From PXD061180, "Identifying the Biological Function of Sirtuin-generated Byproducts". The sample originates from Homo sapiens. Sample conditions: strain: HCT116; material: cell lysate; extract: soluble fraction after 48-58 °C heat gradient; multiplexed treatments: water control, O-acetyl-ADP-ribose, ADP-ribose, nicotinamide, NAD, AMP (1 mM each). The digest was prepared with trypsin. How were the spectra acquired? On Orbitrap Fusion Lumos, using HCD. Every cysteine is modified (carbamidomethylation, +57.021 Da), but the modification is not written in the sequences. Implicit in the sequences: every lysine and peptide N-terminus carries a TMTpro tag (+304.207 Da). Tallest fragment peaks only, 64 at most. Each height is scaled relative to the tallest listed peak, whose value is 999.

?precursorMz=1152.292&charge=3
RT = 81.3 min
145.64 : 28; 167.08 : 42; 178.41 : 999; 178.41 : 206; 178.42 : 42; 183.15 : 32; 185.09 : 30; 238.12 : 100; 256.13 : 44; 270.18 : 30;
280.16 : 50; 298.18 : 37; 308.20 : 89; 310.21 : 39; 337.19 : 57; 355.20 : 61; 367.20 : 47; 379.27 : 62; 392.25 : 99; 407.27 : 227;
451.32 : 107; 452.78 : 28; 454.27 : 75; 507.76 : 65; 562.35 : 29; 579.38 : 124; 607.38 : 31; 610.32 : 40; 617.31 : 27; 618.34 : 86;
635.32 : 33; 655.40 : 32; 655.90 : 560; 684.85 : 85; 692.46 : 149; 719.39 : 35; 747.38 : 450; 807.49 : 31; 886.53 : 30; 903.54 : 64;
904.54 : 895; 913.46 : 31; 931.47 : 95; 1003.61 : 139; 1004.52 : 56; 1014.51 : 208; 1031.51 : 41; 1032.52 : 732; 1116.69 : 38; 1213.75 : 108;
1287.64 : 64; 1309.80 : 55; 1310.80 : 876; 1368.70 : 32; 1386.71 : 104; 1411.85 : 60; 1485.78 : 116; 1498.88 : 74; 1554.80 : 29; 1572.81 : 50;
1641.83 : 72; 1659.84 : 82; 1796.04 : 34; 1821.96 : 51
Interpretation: SPEEPSTPGTVVSSPSISTPPIVPDIQK (90%)
Modifications: only the fixed ones | Elemental formula: C141[13C]14H254N32[15N]4O51 | Calculated monoisotopic mass: 3453.8740 Da | Bond coverage: 21 of 27 | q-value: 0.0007 | Observed mass: 3453.854 Da | Order not fixed by the main ion series: P2-E3, P5-S6, P8-T10, P15-I17
Explained peaks: 167.08 -> int. PS-H2O, 185.09 -> int. PS, 238.12 -> int. TPG-H2O, 256.13 -> int. TPG, 280.16 -> int. PSI-H2O, 298.18 -> int. PSI, 308.20 -> int. PPI, 310.21 -> int. PIV, 355.20 -> int. PGTV, 392.25 -> b_1, 407.27 -> int. PPIV, 451.32 -> y_1, 452.78 -> y_5²⁺, 454.27 -> int. PGTVV, 562.35 -> y_2-NH3, 579.38 -> y_2, 607.38 -> y_8²⁺, 618.34 -> b_3, 655.90 -> y_9²⁺, 692.46 -> y_3, 719.39 -> a_4, 747.38 -> b_4, 807.49 -> y_4, 886.53 -> y_5-H2O, 904.54 -> y_5, 913.46 -> b_6-H2O, 931.47 -> b_6, 1003.61 -> y_6, 1004.52 -> a_7, 1014.51 -> b_7-H2O, 1032.52 -> b_7, 1116.69 -> y_7, 1213.75 -> y_8, 1287.64 -> b_10, 1310.80 -> y_9, 1368.70 -> b_11-H2O, 1386.71 -> b_11, 1411.85 -> y_10, 1485.78 -> b_12, 1498.88 -> y_11, 1554.80 -> b_13-H2O, 1572.81 -> b_13, 1641.83 -> b_14-H2O, 1659.84 -> b_14, 1796.04 -> y_14